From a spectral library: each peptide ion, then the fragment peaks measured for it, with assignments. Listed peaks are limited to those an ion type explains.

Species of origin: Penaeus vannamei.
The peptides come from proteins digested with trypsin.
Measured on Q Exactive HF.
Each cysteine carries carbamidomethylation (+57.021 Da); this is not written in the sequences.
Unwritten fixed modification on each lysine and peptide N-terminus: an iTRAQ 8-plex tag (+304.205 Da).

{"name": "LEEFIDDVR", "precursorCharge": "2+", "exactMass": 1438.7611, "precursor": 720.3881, "ms2": [[1166.587, 126, "b7"], [1051.554, 52, "b6"], [1022.476, 75, "y8"], [893.428, 49, "y7"], [823.448, 60, "b4"], [764.387, 41, "y6"], [676.383, 94, "b3"], [547.335, 91, "b2"], [418.293, 411, "b1"], [390.298, 64, "a1"], [389.214, 102, "y3"], [305.209, 164, "intact tag"], [274.187, 999, "y2"], [257.160, 57, "y2-NH3"], [175.119, 238, "y1"], [102.055, 49, "imm. E"]]}
Match confidence: 0.99

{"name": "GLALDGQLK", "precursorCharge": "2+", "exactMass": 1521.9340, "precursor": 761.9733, "ms2": [[1072.641, 181, "b8"], [1048.631, 147, "y7"], [959.549, 319, "b7"], [864.506, 180, "y5"], [774.466, 596, "b5"], [749.483, 421, "y4"], [659.441, 280, "b4"], [564.403, 173, "y2"], [546.355, 550, "b3"], [475.315, 999, "b2"], [451.316, 904, "y1"], [447.321, 377, "a2"], [362.231, 919, "b1"]]}
Match confidence: 0.95

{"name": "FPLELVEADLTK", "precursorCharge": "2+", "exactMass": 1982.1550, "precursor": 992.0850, "ms2": [[1531.889, 243, "y11"], [1321.762, 30, "y9"], [1318.722, 53, "b9"], [1192.707, 49, "y8"], [1132.660, 30, "b7"], [1079.622, 56, "y7"], [1003.611, 58, "b6"], [980.554, 96, "y6"], [904.548, 78, "b5"], [851.513, 88, "y5"], [791.458, 78, "b4"], [780.476, 74, "y4"], [681.380, 33, "PLELVE internal"], [665.447, 176, "y3"], [662.412, 49, "b3"], [552.361, 130, "y2"], [452.278, 999, "b1"], [451.322, 181, "y1"], [424.283, 292, "a1"], [340.186, 83, "PLE internal"], [305.210, 268, "intact tag"]]}
Match confidence: 0.99

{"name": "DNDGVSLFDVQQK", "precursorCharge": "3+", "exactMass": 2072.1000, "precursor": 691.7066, "ms2": [[1267.605, 342, "b9"], [1068.597, 93, "y6"], [1005.515, 245, "b7"], [987.507, 159, "b7-H2O"], [977.518, 88, "a7"], [921.528, 147, "y5"], [892.428, 522, "b6"], [874.417, 659, "b6-H2O"], [805.397, 523, "b5"], [777.400, 168, "a5"], [706.327, 539, "b4"], [649.306, 341, "b3"], [579.376, 413, "y2"], [562.349, 406, "y2-NH3"], [534.282, 91, "b2"], [463.216, 97, "SLFD internal"], [451.315, 999, "y1"], [420.238, 298, "b1"], [345.711, 91, "y3-NH3²⁺"], [263.102, 177, "FD internal"], [228.134, 80, "VQ internal"], [201.123, 206, "SL internal"], [187.108, 151, "VS internal"], [173.128, 192, "SL-CO internal"], [101.071, 141, "imm. Q"]]}
Match confidence: 0.99